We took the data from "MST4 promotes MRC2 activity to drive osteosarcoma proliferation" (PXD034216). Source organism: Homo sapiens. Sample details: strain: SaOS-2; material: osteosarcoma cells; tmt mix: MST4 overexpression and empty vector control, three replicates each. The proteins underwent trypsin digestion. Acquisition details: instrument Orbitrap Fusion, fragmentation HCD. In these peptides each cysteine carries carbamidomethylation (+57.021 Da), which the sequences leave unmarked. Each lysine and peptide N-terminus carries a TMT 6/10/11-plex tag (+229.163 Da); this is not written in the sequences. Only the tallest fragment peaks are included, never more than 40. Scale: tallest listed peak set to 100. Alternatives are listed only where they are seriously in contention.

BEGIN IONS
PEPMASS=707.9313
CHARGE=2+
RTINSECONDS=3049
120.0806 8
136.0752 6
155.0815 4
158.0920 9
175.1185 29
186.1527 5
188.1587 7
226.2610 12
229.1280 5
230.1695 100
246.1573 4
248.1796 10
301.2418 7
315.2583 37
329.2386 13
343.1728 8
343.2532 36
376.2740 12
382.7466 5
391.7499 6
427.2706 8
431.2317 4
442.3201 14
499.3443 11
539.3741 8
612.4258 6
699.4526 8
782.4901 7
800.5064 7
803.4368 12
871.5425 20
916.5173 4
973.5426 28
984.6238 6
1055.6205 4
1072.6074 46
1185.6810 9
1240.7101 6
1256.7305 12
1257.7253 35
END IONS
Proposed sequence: IVGLSTALANAR [99%]
Molecular formula: C59[13C]4H112N17[15N]O18
Error: -1.8 ppm
Bond coverage: 10 of 11
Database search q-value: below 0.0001
Protein match: Activating signal cointegrator 1 complex subunit 3 (ASCC3, Q8N3C0)
Organism: Homo sapiens
Peaks accounted for: 158.0920 y1-NH3, 175.1185 y1, 229.1280 y2-NH3, 230.1695 intact tag, 246.1573 y2, 315.2583 a1, 343.1728 y3-NH3, 343.2532 b1, 431.2317 y4, 442.3201 b2, 499.3443 b3, 612.4258 b4, 699.4526 b5, 782.4901 b6-H2O, 800.5064 b6, 803.4368 y8, 871.5425 b7, 916.5173 y9, 973.5426 y10, 984.6238 b8, 1072.6074 y11